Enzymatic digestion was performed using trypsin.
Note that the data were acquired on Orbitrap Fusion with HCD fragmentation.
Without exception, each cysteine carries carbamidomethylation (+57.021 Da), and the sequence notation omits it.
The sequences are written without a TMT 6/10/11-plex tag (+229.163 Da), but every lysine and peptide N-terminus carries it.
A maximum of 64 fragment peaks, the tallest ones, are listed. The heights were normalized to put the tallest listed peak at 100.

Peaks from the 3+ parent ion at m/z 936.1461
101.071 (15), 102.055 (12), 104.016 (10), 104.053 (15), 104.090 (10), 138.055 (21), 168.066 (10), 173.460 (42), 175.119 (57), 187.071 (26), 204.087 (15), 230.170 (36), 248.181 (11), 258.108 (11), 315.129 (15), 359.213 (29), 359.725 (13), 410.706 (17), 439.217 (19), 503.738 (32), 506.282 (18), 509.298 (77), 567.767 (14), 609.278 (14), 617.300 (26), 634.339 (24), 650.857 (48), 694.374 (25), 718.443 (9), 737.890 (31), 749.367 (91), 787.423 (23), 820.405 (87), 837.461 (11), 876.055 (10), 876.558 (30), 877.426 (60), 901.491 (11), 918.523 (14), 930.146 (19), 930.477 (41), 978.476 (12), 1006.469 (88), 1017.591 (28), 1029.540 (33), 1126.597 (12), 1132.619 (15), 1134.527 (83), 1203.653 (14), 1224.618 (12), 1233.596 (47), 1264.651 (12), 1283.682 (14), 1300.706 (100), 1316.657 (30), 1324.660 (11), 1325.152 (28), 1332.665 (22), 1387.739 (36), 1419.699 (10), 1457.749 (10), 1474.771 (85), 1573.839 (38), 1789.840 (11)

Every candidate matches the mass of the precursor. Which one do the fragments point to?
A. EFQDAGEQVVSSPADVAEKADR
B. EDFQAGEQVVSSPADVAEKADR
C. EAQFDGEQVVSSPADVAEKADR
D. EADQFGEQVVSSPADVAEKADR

(A)

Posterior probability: 99%
Interpreted peaks: 101.071 is imm(Q), 102.055 is imm(E), 175.119 is y(1), 187.071 is int. DA, 230.170 is whole tag, 258.108 is int. EQ, 315.129 is int. QDA, 359.213 is b(1), 359.725 is y(4)++, 506.282 is b(2), 509.298 is y(7)++, 634.339 is b(3), 650.857 is y(10)++, 694.374 is y(11)++, 718.443 is y(4), 737.890 is y(12)++, 749.367 is b(4), 787.423 is y(13)++, 820.405 is b(5), 877.426 is b(6), 901.491 is y(6)-NH3, 918.523 is y(6), 930.146 is p-H2O+++, 930.477 is p-NH3+++, 978.476 is a(7), 1006.469 is b(7), 1017.591 is y(7), 1029.540 is y(18)++, 1132.619 is y(8), 1134.527 is b(8), 1203.653 is y(9), 1224.618 is y(21)++, 1233.596 is b(9), 1283.682 is y(10)-NH3, 1300.706 is y(10), 1316.657 is b(21)++, 1332.665 is b(10), 1387.739 is y(11), 1419.699 is b(11), 1457.749 is y(12)-NH3, 1474.771 is y(12), 1573.839 is y(13), 1789.840 is b(15)